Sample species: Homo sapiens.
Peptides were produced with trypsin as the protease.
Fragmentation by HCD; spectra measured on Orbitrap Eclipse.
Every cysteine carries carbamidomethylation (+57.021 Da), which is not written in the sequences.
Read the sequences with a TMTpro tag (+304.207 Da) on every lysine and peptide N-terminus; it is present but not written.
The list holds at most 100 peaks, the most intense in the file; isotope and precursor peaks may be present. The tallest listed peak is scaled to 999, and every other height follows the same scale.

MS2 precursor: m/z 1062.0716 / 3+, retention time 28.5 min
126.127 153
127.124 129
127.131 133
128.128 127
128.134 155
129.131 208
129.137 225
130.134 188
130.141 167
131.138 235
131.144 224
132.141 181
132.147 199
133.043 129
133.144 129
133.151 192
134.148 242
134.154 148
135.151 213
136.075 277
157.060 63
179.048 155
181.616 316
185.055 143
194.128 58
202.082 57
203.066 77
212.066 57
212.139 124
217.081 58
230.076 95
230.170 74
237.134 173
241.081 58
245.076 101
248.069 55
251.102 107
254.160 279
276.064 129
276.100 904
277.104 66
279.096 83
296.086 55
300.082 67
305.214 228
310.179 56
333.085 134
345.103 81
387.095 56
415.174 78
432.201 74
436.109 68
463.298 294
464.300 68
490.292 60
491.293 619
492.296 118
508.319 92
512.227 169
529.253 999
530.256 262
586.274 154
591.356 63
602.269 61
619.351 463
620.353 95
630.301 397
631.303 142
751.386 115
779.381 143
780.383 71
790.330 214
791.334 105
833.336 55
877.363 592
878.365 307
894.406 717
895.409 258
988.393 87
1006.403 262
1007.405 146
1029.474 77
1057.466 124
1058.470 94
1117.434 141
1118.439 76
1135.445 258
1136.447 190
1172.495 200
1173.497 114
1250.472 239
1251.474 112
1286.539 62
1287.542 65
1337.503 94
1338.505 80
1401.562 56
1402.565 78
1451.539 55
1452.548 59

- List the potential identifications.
  WQCDYDNDCGDNSDEESCTPRPC
Estimated probability: 99%

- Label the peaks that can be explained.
  reporter 126.13; reporter 127.12; reporter 127.13; reporter 128.13; reporter 128.13; reporter 129.13; reporter 129.14; reporter 130.13; reporter 130.14; reporter 131.14; reporter 131.14; reporter 132.14; reporter 132.15; Imm-C(cam) 133.04; reporter 133.14; reporter 133.15; reporter 134.15; reporter 134.15; reporter 135.15; Imm-Y 136.08; y1 179.05; internal SD-H2O 185.06; internal NS 202.08; internal SD 203.07; internal ES 217.08; internal DN 230.08; internal DE 245.08; internal SC 248.07; internal DY-CO 251.10; internal PR 254.16; internal CD 276.06; y2 276.10; y2+i 277.10; internal DY 279.10; cleaved tag 305.21; internal DCG 333.09; internal DND 345.10; y3-NH3 415.17; y3 432.20; a1 463.30; a1+i 464.30; b1 491.29; b1+i 492.30; y4-NH3 512.23; y4 529.25; y4+i 530.26; a2 591.36; b2 619.35; b2+i 620.35; y5 630.30; y5+i 631.30; a3 751.39; b3 779.38; b3+i 780.38; y6 790.33; y6+i 791.33; y7 877.36; y7+i 878.37; b4 894.41; b4+i 895.41; y8-H2O 988.39; y8 1006.40; y8+i 1007.41; a5 1029.47; b5 1057.47; b5+i 1058.47; y9-H2O 1117.43; y9-H2O+i 1118.44; y9 1135.45; y9+i 1136.45; b6 1172.50; b6+i 1173.50; y10 1250.47; y10+i 1251.47; b7 1286.54; b7+i 1287.54; y11 1337.50; y11+i 1338.51; b8 1401.56; b8+i 1402.57; y12 1451.54; y12+i 1452.55

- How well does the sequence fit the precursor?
  Error in ppm: +1.8 (calculated m/z 1062.0696).

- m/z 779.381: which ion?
  mz=779.381; ion=b3; description=the first 3 residues (WQC), charge 1+

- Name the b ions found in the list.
  b1, b2, b3, b4, b5, b6, b7 and b8.

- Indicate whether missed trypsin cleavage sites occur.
  The peptide contains none.